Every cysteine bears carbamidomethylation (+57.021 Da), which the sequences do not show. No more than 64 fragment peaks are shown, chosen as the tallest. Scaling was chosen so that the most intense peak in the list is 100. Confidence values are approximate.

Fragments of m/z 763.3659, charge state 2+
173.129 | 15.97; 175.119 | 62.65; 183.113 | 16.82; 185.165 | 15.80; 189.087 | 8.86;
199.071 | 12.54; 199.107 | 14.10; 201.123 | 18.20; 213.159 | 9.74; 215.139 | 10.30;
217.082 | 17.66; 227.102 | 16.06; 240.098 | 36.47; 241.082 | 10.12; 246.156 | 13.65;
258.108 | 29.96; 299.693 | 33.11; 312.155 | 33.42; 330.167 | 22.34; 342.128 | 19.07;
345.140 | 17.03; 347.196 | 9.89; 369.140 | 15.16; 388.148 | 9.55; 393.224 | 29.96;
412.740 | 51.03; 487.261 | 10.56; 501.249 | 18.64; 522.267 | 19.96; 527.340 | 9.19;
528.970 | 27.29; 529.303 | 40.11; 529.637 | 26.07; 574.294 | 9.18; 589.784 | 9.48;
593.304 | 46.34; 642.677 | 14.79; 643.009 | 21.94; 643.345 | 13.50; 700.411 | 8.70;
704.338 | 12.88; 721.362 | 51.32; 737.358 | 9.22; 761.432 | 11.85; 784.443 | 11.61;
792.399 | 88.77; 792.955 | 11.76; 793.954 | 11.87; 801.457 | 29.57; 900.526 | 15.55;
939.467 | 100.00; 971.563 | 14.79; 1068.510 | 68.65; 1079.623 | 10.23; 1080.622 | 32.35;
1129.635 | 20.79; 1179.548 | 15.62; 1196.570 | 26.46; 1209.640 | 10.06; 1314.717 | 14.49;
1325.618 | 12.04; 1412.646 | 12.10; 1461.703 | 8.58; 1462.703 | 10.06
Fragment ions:
ion	m/z
y8	939.467
y7	792.399
y9	1068.510
y1	175.119
y6	721.362
y5	593.304
internal EQ-H2O	240.098
b3-H2O	312.155
internal EQ	258.108
y3	393.224
y10	1196.570
b3	330.167
y4	522.267
b2	201.123
internal SE	217.082
internal SEQ	345.140
b2-H2O	183.113
a2	173.129
y10-NH3	1179.548
y2	246.156
y6-NH3	704.338
internal SE-H2O	199.071
y12	1412.646
y11	1325.618
y10-H2O²⁺	589.784
internal SE-CO	189.087
Matches: {"LSEQEFAQAEFAR": "confident"}
Modified residues: none
Elemental formula: C67H100N18O23
Monoisotopic mass: 1524.7209 Da
Mass error: -2.4 ppm
Matched intensity: 56%
Bonds covered: 12 of 12
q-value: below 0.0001
Taxon: Ruegeria pomeroyi
Measured neutral mass: 1524.717 Da

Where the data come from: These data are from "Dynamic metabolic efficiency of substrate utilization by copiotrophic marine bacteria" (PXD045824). The study covers Alteromonas macleodii and Ruegeria pomeroyi DSS-3. Sample details: strain: DSS-3; material: cells; medium: glucose + acetate. Proteins were subjected to digestion with trypsin. For these measurements the instrument was Orbitrap Fusion.